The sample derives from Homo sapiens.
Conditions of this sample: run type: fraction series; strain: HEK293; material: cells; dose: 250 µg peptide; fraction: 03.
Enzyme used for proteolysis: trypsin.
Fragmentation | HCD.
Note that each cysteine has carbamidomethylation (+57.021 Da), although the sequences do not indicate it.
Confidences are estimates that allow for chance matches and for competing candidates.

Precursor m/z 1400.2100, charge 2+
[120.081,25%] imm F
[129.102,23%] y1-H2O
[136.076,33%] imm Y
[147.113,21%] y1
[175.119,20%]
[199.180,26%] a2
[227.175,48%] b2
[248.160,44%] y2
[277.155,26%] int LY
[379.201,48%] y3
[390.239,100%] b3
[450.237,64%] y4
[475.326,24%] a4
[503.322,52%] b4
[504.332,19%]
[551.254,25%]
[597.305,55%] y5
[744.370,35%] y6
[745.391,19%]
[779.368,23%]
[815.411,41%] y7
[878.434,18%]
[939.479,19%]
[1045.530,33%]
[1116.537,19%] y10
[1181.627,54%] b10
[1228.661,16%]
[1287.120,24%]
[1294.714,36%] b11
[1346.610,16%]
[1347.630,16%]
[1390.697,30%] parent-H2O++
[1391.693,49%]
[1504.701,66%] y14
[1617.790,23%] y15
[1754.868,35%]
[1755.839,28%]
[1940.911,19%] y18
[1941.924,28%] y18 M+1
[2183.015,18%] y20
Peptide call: ILYLINQGEHLGTTEATEAFFAMTK picked at isotope +1
Assignment confidence: fairly confident
Modified residues: none
Elemental formula: C127H196N30O39S
Theoretical neutral mass: 2797.3997 Da
Share of listed intensity explained: 73%
Bonds covered: 15 of 24
Organism: Homo sapiens
Neutral mass: 2798.405 Da (M+1 peak)